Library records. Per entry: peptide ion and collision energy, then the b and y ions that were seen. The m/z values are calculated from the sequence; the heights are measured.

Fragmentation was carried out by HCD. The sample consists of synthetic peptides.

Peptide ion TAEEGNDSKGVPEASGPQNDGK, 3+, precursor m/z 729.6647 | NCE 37
```text
	productMz:147.113 | i:57 | assignment:y1
	productMz:173.092 | i:999 | assignment:b2
	productMz:204.134 | i:348 | assignment:y2
	productMz:302.135 | i:237 | assignment:b3
	productMz:319.161 | i:149 | assignment:y3
	productMz:329.661 | i:100 | assignment:y6^2+
	productMz:358.172 | i:34 | assignment:y7^2+
	productMz:401.688 | i:11 | assignment:y8^2+
	productMz:431.177 | i:61 | assignment:b4
	productMz:433.204 | i:364 | assignment:y4
	productMz:550.254 | i:113 | assignment:y11^2+
	productMz:561.263 | i:62 | assignment:y5
	productMz:658.315 | i:615 | assignment:y6
	productMz:692.347 | i:12 | assignment:y14^2+
	productMz:715.337 | i:517 | assignment:y7
	productMz:735.863 | i:16 | assignment:y15^2+
	productMz:802.369 | i:516 | assignment:y8
	productMz:873.406 | i:492 | assignment:y9
	productMz:878.908 | i:29 | assignment:y18^2+
	productMz:932.396 | i:13 | assignment:b9
	productMz:943.430 | i:28 | assignment:y19^2+
	productMz:989.417 | i:191 | assignment:b10
	productMz:1002.449 | i:165 | assignment:y10
	productMz:1007.951 | i:14 | assignment:y20^2+
	productMz:1043.470 | i:14 | assignment:y21^2+
	productMz:1088.485 | i:90 | assignment:b11
	productMz:1099.501 | i:752 | assignment:y11
	productMz:1198.570 | i:29 | assignment:y12
	productMz:1255.591 | i:85 | assignment:y13
	productMz:1314.581 | i:11 | assignment:b13
	productMz:1383.686 | i:11 | assignment:y14
```

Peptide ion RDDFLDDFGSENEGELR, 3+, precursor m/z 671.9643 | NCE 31
```text
	productMz:175.119 | i:292 | assignment:y1
	productMz:288.203 | i:233 | assignment:y2
	productMz:359.180 | i:48 | assignment:y6^2+
	productMz:381.674 | i:42 | assignment:b6^2+
	productMz:387.162 | i:80 | assignment:b3
	productMz:439.188 | i:62 | assignment:b7^2+
	productMz:474.267 | i:346 | assignment:y4
	productMz:534.231 | i:261 | assignment:b4
	productMz:569.262 | i:60 | assignment:y10^2+
	productMz:603.310 | i:147 | assignment:y5
	productMz:647.315 | i:244 | assignment:b5
	productMz:717.353 | i:547 | assignment:y6
	productMz:762.342 | i:213 | assignment:b6
	productMz:846.395 | i:236 | assignment:y7
	productMz:877.369 | i:999 | assignment:b7
	productMz:933.427 | i:224 | assignment:y8
	productMz:990.449 | i:427 | assignment:y9
	productMz:1024.437 | i:167 | assignment:b8
	productMz:1081.458 | i:138 | assignment:b9
	productMz:1137.517 | i:75 | assignment:y10
```

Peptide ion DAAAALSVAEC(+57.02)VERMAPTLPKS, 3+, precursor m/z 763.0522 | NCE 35
```text
	productMz:106.050 | i:94 | assignment:y1
	productMz:187.071 | i:737 | assignment:b2
	productMz:234.145 | i:103 | assignment:y2
	productMz:258.108 | i:990 | assignment:b3
	productMz:329.146 | i:621 | assignment:b4
	productMz:331.198 | i:999 | assignment:y3
	productMz:400.183 | i:428 | assignment:b5
	productMz:444.282 | i:60 | assignment:y4
	productMz:500.784 | i:13 | assignment:y9^2+
	productMz:513.267 | i:96 | assignment:b6
	productMz:545.329 | i:17 | assignment:y5
	productMz:565.305 | i:11 | assignment:y10^2+
	productMz:642.382 | i:210 | assignment:y6
	productMz:694.855 | i:40 | assignment:y12^2+
	productMz:713.419 | i:55 | assignment:y7
	productMz:759.376 | i:67 | assignment:y13^2+
	productMz:794.895 | i:182 | assignment:y14^2+
	productMz:844.429 | i:138 | assignment:y15^2+
	productMz:887.945 | i:366 | assignment:y16^2+
	productMz:944.487 | i:248 | assignment:y17^2+
	productMz:980.006 | i:207 | assignment:y18^2+
	productMz:1000.561 | i:26 | assignment:y9
	productMz:1015.524 | i:147 | assignment:y19^2+
	productMz:1051.043 | i:46 | assignment:y20^2+
	productMz:1388.703 | i:25 | assignment:y12
```

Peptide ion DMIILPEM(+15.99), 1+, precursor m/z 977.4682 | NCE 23
```text
	productMz:166.053 | i:7 | assignment:y1
	productMz:247.075 | i:6 | assignment:b2
	productMz:295.096 | i:5 | assignment:y2
	productMz:360.159 | i:67 | assignment:b3
	productMz:392.149 | i:999 | assignment:y3
	productMz:473.243 | i:224 | assignment:b4
	productMz:505.233 | i:184 | assignment:y4
	productMz:586.327 | i:123 | assignment:b5
	productMz:618.317 | i:31 | assignment:y5
	productMz:683.380 | i:9 | assignment:b6
	productMz:731.401 | i:5 | assignment:y6
	productMz:812.422 | i:5 | assignment:b7
```

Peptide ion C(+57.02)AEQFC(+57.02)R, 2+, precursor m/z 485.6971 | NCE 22
```text
	productMz:175.119 | i:113 | assignment:y1
	productMz:232.075 | i:659 | assignment:b2
	productMz:305.642 | i:15 | assignment:y4^2+
	productMz:335.150 | i:196 | assignment:y2
	productMz:361.118 | i:324 | assignment:b3
	productMz:370.163 | i:41 | assignment:y5^2+
	productMz:405.682 | i:15 | assignment:y6^2+
	productMz:482.218 | i:425 | assignment:y3
	productMz:489.176 | i:121 | assignment:b4
	productMz:610.277 | i:440 | assignment:y4
	productMz:636.245 | i:45 | assignment:b5
	productMz:739.319 | i:999 | assignment:y5
	productMz:796.275 | i:29 | assignment:b6
	productMz:810.356 | i:147 | assignment:y6
```

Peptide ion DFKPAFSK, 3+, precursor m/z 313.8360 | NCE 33
```text
	productMz:147.113 | i:913 | assignment:y1
	productMz:234.145 | i:999 | assignment:y2
	productMz:275.155 | i:145 | assignment:y5^2+
	productMz:339.203 | i:93 | assignment:y6^2+
	productMz:381.213 | i:563 | assignment:y3
	productMz:391.198 | i:57 | assignment:b3
	productMz:452.250 | i:205 | assignment:y4
	productMz:549.303 | i:454 | assignment:y5
```

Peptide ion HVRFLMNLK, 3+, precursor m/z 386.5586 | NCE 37
```text
	productMz:147.113 | i:999 | assignment:y1
	productMz:197.121 | i:170 | assignment:b3^2+
	productMz:237.135 | i:263 | assignment:b2
	productMz:260.197 | i:194 | assignment:y2
	productMz:270.656 | i:157 | assignment:b4^2+
	productMz:327.198 | i:659 | assignment:b5^2+
	productMz:392.718 | i:161 | assignment:b6^2+
	productMz:393.236 | i:183 | assignment:b3
	productMz:449.739 | i:126 | assignment:b7^2+
	productMz:540.304 | i:181 | assignment:b4
	productMz:653.388 | i:536 | assignment:b5
	productMz:784.429 | i:295 | assignment:b6
	productMz:898.472 | i:246 | assignment:b7
```

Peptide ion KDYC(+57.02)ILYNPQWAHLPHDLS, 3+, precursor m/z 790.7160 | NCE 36
```text
	productMz:106.050 | i:22 | assignment:y1
	productMz:110.071 | i:663 | assignment:imm H
	productMz:219.134 | i:70 | assignment:y2
	productMz:244.129 | i:206 | assignment:b2
	productMz:340.657 | i:34 | assignment:b5^2+
	productMz:397.199 | i:62 | assignment:b6^2+
	productMz:407.193 | i:213 | assignment:b3
	productMz:409.711 | i:54 | assignment:y7^2+
	productMz:445.230 | i:45 | assignment:y8^2+
	productMz:471.220 | i:311 | assignment:y4
	productMz:478.731 | i:17 | assignment:b7^2+
	productMz:535.752 | i:21 | assignment:b8^2+
	productMz:538.270 | i:31 | assignment:y9^2+
	productMz:567.223 | i:239 | assignment:b4
	productMz:568.273 | i:999 | assignment:y5
	productMz:584.279 | i:108 | assignment:b9^2+
	productMz:650.825 | i:159 | assignment:y11^2+
	productMz:680.307 | i:559 | assignment:b5
	productMz:707.847 | i:31 | assignment:y12^2+
	productMz:741.348 | i:25 | assignment:b11^2+
	productMz:789.378 | i:17 | assignment:y13^2+
	productMz:793.391 | i:561 | assignment:b6
	productMz:818.416 | i:155 | assignment:y7
	productMz:845.396 | i:75 | assignment:b13^2+
	productMz:889.453 | i:133 | assignment:y8
	productMz:901.938 | i:20 | assignment:b14^2+
	productMz:902.462 | i:40 | assignment:y15^2+
	productMz:956.455 | i:269 | assignment:b7
	productMz:982.478 | i:23 | assignment:y16^2+
	productMz:1070.498 | i:276 | assignment:b8
	productMz:1075.532 | i:124 | assignment:y9
	productMz:1203.591 | i:17 | assignment:y10
	productMz:1295.609 | i:60 | assignment:b10
	productMz:1300.643 | i:86 | assignment:y11
```